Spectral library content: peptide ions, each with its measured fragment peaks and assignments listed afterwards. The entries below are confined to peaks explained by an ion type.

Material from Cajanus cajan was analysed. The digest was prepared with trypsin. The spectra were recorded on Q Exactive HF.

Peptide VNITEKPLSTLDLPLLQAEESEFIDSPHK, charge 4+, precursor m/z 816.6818
186.124 (12)(a(2)) 197.092 (21)(b(2)-NH3) 214.119 (100)(b(2)) 284.172 (20)(y(2)) 324.228 (24)(int(LPL))
326.170 (36)(int(DLP)) 381.225 (34)(y(3)) 452.286 (26)(int(PLLQ)) 468.255 (32)(y(4)) 583.283 (36)(y(5))
627.335 (19)(int(PLSTLD)) 696.367 (31)(y(6)) 843.435 (39)(y(7)) 920.460 (29)(y(16) 2+) 920.961 (39)(y(16) 2+ iso1)
972.477 (14)(y(8)) 1059.503 (35)(y(9)) 1188.553 (31)(y(10)) 1299.590 (12)(y(11)-H2O) 1311.713 (21)(b(12))
1317.597 (45)(y(11)) 1388.629 (52)(y(12)) 1499.667 (24)(y(13)-NH3) 1516.688 (20)(y(13)) 1629.771 (14)(y(14))
Reliability: 0.99

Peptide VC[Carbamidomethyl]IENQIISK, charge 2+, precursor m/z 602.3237
130.086 (18)(y(1)-NH3) 133.043 (21)(Imm-C(cam)) 147.113 (29)(y(1)) 216.134 (6)(y(2)-H2O) 232.112 (35)(a(2))
234.145 (66)(y(2)) 260.106 (100)(b(2)) 339.166 (7)(int(IEN-H2O)) 347.229 (44)(y(3)) 354.142 (31)(int(ENQ-H2O))
356.193 (30)(int(NQI)) 357.176 (14)(int(IEN)) 372.151 (37)(int(ENQ)) 373.190 (13)(b(3)) 403.165 (8)(int(C[Carbamidomethyl]IE))
460.313 (25)(y(4)) 469.274 (12)(int(NQII)) 485.236 (87)(int(IENQ)) 588.372 (16)(y(5)) 702.415 (42)(y(6))
813.439 (14)(y(7)-H2O) 831.458 (91)(y(7)) 944.544 (99)(y(8)) 1104.572 (28)(y(9))
Reliability: 0.99